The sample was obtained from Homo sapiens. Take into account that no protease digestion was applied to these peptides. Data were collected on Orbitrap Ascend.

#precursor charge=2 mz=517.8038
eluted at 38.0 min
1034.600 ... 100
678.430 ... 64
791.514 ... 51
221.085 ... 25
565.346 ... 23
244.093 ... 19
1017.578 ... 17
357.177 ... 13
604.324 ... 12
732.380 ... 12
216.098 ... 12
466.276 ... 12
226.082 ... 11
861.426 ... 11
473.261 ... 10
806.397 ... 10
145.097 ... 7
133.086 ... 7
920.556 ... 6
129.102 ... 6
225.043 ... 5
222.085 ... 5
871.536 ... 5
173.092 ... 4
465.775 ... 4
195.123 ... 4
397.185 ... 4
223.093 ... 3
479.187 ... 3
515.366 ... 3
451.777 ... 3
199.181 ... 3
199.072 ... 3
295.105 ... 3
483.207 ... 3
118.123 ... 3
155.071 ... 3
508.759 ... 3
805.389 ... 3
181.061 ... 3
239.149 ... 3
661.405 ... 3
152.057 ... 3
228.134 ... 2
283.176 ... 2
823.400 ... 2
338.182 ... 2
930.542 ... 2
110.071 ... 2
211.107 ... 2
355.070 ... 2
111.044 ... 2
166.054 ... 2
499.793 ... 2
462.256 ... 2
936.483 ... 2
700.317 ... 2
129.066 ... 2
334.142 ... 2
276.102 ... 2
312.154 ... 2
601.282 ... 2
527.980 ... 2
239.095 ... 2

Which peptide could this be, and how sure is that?
NEIIVKRY
Certainty: almost certain

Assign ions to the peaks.
m/z 1034.600: p
m/z 678.430: y5
m/z 791.514: y6
m/z 565.346: y4
m/z 244.093: b2
m/z 357.177: b3
m/z 216.098: a2
m/z 466.276: y3
m/z 226.082: b2-H2O
m/z 920.556: y7
m/z 451.777: y7-H2O²⁺
m/z 661.405: y5-NH3
m/z 283.176: y4²⁺
m/z 338.182: y2

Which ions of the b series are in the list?
b2 and b3.